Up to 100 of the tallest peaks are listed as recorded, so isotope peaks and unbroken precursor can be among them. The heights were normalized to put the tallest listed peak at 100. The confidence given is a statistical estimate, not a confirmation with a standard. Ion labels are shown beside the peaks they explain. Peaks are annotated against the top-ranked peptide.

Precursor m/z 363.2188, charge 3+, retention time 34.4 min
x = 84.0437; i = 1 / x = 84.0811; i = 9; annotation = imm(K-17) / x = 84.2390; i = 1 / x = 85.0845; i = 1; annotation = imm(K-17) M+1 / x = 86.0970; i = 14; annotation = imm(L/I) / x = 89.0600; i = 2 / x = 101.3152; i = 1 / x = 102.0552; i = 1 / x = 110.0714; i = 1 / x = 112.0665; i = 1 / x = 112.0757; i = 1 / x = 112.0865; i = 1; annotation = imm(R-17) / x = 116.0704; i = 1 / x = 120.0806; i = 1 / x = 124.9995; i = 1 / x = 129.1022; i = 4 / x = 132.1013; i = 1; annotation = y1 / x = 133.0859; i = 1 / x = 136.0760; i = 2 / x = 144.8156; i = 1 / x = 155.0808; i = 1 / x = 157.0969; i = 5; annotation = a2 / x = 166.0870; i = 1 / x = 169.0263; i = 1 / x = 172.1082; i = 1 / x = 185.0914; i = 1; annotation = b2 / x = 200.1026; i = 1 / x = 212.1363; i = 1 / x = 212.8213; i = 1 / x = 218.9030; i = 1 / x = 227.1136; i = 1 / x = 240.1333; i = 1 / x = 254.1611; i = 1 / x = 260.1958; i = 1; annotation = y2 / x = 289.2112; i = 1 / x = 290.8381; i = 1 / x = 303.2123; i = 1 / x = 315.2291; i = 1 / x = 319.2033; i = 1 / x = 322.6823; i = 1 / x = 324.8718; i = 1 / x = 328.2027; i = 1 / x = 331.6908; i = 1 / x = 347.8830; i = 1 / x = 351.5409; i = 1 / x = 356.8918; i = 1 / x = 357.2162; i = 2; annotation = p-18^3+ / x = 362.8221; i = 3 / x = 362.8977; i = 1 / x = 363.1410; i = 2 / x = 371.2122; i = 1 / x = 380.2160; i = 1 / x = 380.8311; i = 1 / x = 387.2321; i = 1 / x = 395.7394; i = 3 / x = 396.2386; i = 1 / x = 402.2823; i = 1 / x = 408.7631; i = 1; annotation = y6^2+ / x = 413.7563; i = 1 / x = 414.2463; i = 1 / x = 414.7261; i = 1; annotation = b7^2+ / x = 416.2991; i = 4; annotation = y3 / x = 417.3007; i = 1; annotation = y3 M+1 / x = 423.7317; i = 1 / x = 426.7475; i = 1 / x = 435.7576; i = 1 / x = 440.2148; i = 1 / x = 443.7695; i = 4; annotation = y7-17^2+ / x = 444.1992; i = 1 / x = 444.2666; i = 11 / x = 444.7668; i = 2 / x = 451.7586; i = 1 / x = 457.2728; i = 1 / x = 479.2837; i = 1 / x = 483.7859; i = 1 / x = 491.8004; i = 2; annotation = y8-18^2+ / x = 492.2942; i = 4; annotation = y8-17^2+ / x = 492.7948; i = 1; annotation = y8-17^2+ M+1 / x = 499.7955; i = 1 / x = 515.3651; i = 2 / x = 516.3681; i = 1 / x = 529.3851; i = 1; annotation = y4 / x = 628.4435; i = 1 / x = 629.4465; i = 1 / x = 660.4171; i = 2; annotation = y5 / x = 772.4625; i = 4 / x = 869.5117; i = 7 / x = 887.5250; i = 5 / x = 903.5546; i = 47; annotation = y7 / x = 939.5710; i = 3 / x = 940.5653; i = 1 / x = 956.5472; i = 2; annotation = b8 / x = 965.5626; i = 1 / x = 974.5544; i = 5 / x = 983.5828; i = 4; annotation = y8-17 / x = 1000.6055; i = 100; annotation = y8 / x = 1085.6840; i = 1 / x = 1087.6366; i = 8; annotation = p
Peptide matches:
1. SPSRMIRKL (very strong, 99%)
Modifications: none
Mass error: +1.3 ppm
Explained intensity: 71%
Bonds covered: 8 of 8
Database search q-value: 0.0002
Organism: Homo sapiens
Observed mass: 1086.635 Da

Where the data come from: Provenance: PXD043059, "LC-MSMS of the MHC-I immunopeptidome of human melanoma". Sample: Homo sapiens. Conditions of this sample: extract: MHC class I immunoprecipitated peptides. No protease was used to prepare these peptides. Which instrument? orbitrap.